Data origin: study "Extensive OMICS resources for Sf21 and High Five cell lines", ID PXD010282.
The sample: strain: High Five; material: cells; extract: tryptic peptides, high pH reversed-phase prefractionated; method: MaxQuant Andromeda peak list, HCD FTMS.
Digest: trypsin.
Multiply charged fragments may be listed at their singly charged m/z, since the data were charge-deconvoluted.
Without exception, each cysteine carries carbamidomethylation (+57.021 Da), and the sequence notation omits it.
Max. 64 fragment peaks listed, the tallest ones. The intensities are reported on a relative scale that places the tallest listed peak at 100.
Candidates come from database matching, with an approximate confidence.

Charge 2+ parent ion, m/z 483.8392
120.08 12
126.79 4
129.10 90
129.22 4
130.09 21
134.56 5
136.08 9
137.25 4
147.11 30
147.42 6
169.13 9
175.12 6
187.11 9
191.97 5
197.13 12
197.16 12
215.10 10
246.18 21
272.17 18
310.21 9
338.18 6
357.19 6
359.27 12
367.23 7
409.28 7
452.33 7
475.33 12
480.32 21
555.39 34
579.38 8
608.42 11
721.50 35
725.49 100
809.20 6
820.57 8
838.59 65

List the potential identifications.
KLGLPVLVK
Confidence: almost certain, 99%
Runners-up: n/a

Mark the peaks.
129.10 -> y1-H2O | 130.09 -> y1-NH3 | 147.11 -> y1 | 169.13 -> int. PV-CO | 197.13 -> int. PV | 246.18 -> y2 | 310.21 -> int. LPV | 359.27 -> y3 | 409.28 -> int. PVLV | 475.33 -> prec-NH3++ | 555.39 -> y5 | 608.42 -> b6 | 721.50 -> b7 | 725.49 -> y7 | 820.57 -> b8 | 838.59 -> y8

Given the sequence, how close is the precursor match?
Error in ppm: +0.1 (calculated m/z 483.8391).

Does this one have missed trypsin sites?
Missed cleavages: 1; C-terminal to K1.